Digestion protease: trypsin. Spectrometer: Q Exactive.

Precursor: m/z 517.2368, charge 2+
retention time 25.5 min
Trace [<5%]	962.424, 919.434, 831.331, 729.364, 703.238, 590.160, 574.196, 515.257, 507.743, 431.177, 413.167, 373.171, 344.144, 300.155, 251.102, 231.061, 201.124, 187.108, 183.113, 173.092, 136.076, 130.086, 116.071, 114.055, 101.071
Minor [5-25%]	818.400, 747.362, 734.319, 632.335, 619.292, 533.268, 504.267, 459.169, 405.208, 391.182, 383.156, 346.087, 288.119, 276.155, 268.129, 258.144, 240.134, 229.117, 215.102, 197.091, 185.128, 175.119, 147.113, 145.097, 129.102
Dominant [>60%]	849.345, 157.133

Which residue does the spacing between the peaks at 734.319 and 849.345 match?
The gap equals 115.026 and corresponds to aspartate (D), which has a residue mass of 115.027.

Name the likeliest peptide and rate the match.
ALDDDIDEK
Posterior probability: 0.99

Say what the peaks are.
147.11 y1 | 276.16 y2 | 391.18 y3 | 504.27 y4 | 619.29 y5 | 734.32 y6 | 849.35 y7 | 962.42 y8 | 185.13 b2 | 300.16 b3 | 129.10 y1-H2O | 130.09 y1-NH3 | 258.14 y2-H2O | 373.17 y3-H2O | 831.33 y7-H2O | 157.13 a2 | 201.12 internal LD-CO | 229.12 internal LD | 231.06 internal DD | 344.14 internal LDD | 346.09 internal DDD | 459.17 internal LDDD

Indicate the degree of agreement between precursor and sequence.
The calculated m/z comes out at 517.2378, for an error of -2.0 ppm.

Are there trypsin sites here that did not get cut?
There are none.

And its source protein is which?
Putative U1 snRNP-associated protein Usp106 (BN1205_071760, B9PLM3), residues 130 to 138.